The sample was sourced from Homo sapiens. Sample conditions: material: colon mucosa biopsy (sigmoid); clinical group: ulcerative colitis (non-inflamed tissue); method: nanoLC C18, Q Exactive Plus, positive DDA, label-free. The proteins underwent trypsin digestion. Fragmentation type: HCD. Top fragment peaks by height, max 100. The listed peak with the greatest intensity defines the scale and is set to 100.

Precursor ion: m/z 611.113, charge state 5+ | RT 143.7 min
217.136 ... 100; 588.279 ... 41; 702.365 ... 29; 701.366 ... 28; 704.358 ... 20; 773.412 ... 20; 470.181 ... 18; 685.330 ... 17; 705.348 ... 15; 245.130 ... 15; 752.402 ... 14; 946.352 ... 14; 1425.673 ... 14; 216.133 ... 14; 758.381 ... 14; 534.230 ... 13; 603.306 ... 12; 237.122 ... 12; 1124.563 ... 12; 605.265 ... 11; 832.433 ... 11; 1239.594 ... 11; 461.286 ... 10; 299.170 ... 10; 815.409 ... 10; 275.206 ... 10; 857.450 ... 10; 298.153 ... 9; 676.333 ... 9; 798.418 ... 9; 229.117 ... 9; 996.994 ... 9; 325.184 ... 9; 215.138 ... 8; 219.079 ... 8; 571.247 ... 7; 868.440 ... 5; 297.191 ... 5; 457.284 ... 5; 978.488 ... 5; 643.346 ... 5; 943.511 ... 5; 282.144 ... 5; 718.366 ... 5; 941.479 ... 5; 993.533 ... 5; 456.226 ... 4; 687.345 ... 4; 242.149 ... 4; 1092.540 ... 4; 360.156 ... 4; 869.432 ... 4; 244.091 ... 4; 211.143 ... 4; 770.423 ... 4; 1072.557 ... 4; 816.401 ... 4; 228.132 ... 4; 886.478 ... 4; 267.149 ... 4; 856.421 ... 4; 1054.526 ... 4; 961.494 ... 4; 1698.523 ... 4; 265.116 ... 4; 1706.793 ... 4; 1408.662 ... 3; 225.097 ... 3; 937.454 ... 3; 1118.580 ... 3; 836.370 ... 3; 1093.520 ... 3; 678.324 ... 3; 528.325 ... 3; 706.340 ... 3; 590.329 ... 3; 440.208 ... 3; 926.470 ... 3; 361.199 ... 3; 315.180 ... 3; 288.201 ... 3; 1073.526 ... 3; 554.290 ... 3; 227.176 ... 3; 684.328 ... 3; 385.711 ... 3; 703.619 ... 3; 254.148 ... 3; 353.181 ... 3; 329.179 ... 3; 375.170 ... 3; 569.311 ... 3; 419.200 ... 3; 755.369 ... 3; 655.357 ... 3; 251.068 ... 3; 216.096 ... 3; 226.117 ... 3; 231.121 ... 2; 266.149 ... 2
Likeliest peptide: MLDMKVNPIQGLASKWDYEKNEWKK
ID confidence: almost certain, 99%
Formula: C138H215N35O39S2 | Monoisotopic mass: 3050.5358 Da | Bond coverage: 12 of 24
Assigned peaks:
y2	275.206
y3	461.286
y4	590.329
y7	961.494
y8	1124.563
y9	1239.594
y10	1425.673
y13^2	856.421
y15^2	941.479
b2	245.130
b3	360.156
b6	718.366
y5-NH3	687.345
y7-H2O	943.511
y10-NH3	1408.662
y16-NH3^2	996.994
b8-H2O^2	456.226
a2	217.136
int. GLA	242.149
int. IQG	299.170
int. NPI	325.184
int. GLAS	329.179
int. DMK	375.170